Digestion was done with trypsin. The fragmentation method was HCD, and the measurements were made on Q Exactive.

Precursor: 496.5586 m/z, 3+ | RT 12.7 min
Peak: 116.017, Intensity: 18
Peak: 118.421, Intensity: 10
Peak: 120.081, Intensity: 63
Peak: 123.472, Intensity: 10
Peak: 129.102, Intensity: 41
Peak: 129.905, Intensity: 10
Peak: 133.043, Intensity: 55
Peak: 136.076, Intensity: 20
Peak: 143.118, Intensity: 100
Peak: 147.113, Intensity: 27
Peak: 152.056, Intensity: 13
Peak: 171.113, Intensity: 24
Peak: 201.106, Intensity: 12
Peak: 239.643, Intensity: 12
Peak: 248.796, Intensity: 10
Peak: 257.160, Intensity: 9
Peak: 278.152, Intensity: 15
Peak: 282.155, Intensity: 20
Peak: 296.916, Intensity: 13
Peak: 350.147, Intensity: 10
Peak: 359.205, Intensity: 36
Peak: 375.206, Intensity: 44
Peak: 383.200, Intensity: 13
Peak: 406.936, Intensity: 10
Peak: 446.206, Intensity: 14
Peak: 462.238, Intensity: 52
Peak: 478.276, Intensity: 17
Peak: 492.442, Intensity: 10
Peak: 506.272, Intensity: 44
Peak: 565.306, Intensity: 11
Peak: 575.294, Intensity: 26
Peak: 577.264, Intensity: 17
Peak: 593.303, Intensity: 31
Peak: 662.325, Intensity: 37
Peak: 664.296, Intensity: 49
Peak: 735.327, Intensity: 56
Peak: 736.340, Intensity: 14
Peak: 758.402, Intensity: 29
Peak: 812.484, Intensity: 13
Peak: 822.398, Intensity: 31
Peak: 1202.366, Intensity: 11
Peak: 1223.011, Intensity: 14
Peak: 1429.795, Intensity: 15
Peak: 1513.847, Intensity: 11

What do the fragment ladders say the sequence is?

For precursor m/z 496.5586 and charge 3+: neutral mass 1486.654 Da.

Reading the y ions from the C-terminus, with water plus a proton (19.018) as the start:
y1 147.113: +128.095 = K
y2 278.152: +131.039 = M
y3 375.206: +97.054 = P
y4 462.238: +87.032 = S
y5 577.264: +115.026 = D
y6 664.296: +87.032 = S
y7 735.327: +71.031 = A
Step from the last y ion to MH+: 752.33 = an unresolved gap

b fragments, read from the N-terminus, starting with one proton (1.007):
b? 359.205: +358.198 = an unresolved gap
b? 506.272: +147.067 = F
b? 593.303: +87.031 = S

b 593.303 plus y 735.327 differs from the neutral mass plus two protons by 160.04 = C(+57.02)

These singly charged ions give only part of the sequence: {358.198}FSC[+57.0215]ASDSPMK.

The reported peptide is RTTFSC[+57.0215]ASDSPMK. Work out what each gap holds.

- RTT: calculated 358.196, observed 358.198
Peptide mass: 1486.654 Da (calculated).

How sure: 99%
Explained peaks: {"F immonium": 120.081, "y1-H2O": 129.102, "C(cam) immonium": 133.043, "y1": 147.113, "y2": 278.152, "b3": 359.205, "y3": 375.206, "y4": 462.238, "a4": 478.276, "b4": 506.272, "a5": 565.306, "b5-H2O": 575.294, "y5": 577.264, "b5": 593.303, "y6": 664.296, "y7": 735.327}